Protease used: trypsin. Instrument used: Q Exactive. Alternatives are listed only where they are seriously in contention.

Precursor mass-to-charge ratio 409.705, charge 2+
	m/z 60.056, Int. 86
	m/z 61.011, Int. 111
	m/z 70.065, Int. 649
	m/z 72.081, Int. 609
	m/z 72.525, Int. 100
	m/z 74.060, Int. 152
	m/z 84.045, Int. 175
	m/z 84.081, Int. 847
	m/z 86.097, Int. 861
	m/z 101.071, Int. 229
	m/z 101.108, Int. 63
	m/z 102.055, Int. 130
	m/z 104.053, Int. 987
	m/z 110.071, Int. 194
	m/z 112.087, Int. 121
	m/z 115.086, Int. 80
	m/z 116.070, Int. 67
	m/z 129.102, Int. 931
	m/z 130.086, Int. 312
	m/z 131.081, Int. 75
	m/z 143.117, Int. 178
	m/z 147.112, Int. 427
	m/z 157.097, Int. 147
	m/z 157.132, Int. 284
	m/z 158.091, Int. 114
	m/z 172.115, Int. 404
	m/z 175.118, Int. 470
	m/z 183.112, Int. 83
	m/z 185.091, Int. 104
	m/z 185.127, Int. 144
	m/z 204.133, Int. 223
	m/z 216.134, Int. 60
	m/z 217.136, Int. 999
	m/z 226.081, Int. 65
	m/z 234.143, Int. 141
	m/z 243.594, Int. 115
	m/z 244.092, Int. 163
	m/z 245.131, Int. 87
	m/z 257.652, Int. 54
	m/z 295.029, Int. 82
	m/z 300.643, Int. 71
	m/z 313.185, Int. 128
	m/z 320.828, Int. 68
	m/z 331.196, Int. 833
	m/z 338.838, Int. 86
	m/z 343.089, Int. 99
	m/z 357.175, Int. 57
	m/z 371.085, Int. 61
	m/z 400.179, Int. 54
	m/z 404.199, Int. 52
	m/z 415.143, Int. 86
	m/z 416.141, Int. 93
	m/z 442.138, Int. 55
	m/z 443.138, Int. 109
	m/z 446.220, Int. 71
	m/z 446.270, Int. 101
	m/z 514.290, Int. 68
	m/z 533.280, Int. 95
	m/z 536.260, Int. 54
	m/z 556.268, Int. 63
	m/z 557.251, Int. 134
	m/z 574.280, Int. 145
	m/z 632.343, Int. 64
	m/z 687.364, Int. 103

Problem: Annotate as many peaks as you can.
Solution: 147.112 (y1); 234.143 (y2); 331.196 (y3); 446.220 (y4); 574.280 (y5); 687.364 (y6); 245.131 (b2); 129.102 (y1-H2O); 130.086 (y1-NH3); 216.134 (y2-H2O); 313.185 (y3-H2O); 556.268 (y5-H2O); 557.251 (y5-NH3); 217.136 (a2); 157.097 (internal PS-CO); 185.091 (internal PS); 244.092 (internal QD); 357.175 (internal LQD); 70.065 (P immonium); 84.045 (Q-NH3 immonium); 84.081 (K-NH3 immonium); 86.097 (L/I immonium); 101.071 (Q immonium); 101.108 (K immonium); 104.053 (M immonium)

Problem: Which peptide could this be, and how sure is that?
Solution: MLQDPSK [99%]

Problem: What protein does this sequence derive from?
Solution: Uncharacterized protein (NITMOv2_0486, A0A0K2G8L4), residues 1 to 7.

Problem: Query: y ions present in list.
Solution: y1, y2, y3, y4, y5 and y6.